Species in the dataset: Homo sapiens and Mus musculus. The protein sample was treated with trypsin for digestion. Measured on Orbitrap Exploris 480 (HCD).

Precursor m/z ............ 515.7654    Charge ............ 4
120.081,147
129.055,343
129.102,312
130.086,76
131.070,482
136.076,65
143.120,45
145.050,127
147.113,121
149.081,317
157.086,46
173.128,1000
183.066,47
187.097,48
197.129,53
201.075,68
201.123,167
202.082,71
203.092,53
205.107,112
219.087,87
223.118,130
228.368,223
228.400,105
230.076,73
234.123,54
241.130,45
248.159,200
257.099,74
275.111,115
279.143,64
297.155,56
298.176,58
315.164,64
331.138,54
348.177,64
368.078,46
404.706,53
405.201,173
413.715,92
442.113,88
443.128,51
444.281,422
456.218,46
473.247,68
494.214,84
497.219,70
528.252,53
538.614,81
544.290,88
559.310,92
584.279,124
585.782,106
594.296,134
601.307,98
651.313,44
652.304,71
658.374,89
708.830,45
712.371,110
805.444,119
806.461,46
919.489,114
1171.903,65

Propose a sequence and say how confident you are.
1. SLNDPRDSQKNFVDPVTK: high

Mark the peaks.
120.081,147 [immonium F]
129.055,343 [?]
129.102,312 [y_1-H2O+]
130.086,76 [y_1-NH3+]
131.070,482 [?]
136.076,65 [?]
143.120,45 [?]
145.050,127 [?]
147.113,121 [y_1+]
149.081,317 [?]
157.086,46 [?]
173.128,1000 [a_2+]
183.066,47 [?]
187.097,48 [?]
197.129,53 [?]
201.075,68 [?]
201.123,167 [b_2+]
202.082,71 [?]
203.092,53 [?]
205.107,112 [?]
219.087,87 [?]
223.118,130 [?]
228.368,223 [?]
228.400,105 [?]
230.076,73 [?]
234.123,54 [?]
241.130,45 [?]
248.159,200 [y_2+]
257.099,74 [?]
275.111,115 [?]
279.143,64 [?]
297.155,56 [b_3-H2O+]
298.176,58 [internal PVT]
315.164,64 [b_3+]
331.138,54 [?]
348.177,64 [?]
368.078,46 [?]
404.706,53 [?]
405.201,173 [?]
413.715,92 [?]
442.113,88 [?]
443.128,51 [?]
444.281,422 [y_4+]
456.218,46 [internal PRDS]
473.247,68 [?]
494.214,84 [?]
497.219,70 [?]
528.252,53 [?]
538.614,81 [?]
544.290,88 [y_14+++]
559.310,92 [y_5+]
584.279,124 [internal PRDSQ]
585.782,106 [?]
594.296,134 [?]
601.307,98 [?]
651.313,44 [?]
652.304,71 [?]
658.374,89 [y_6+]
708.830,45 [?]
712.371,110 [internal PRDSQK]
805.444,119 [y_7+]
806.461,46 [?]
919.489,114 [y_8+]
1171.903,65 [?]

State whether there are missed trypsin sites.
It contains 2, located after R6 and K10.

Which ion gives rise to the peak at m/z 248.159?
The peak at m/z 248.159 is assigned to y_2+, which represents the last 2 residues (TK), charge 1+.